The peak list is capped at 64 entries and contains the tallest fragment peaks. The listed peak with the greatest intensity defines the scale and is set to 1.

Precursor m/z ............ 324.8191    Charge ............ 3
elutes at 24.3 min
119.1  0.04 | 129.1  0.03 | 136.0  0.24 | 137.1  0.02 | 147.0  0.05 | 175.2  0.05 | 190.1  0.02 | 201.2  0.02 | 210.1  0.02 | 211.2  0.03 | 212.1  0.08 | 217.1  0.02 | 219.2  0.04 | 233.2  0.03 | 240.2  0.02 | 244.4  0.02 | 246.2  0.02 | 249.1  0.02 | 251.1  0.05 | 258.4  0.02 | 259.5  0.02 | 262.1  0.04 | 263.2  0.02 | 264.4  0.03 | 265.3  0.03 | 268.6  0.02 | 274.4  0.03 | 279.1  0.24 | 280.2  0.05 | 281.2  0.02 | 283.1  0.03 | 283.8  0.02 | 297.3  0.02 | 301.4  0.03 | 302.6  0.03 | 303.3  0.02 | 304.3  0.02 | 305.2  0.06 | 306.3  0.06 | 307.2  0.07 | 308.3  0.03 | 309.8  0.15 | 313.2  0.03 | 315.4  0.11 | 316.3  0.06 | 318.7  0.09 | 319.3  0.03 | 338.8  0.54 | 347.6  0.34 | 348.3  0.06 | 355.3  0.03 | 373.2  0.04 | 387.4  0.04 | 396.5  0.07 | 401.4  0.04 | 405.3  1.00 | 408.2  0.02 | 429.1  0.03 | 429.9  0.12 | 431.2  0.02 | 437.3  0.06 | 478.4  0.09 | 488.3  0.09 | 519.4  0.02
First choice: YDEKDFR
ID confidence: very strong
Modified residues: none
Elemental formula: C43H61N11O15
Error: +0.6 ppm
Explained intensity: 51%
Bonds covered: 4 of 6
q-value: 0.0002
Organism: Bacillus subtilis
Stretches of unproven order: E3-K4, D5-F6
Assigned peaks: 136.0 is immonium Y, 175.2 is y1, 279.1 is b2, 338.8 is y5-H2O++, 347.6 is y5++, 405.3 is y6++, 437.3 is y3

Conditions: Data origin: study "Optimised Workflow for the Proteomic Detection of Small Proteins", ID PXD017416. The analysed material came from Bacillus subtilis subsp. subtilis str. 168. Sample details: strain: 168 trp+; material: cells; extract: trypsin digest; method: LTQ Orbitrap Elite, CID. The peptides come from proteins digested with trypsin. Precursors were fragmented using CID. Fragment tolerance: 0.5 m/z.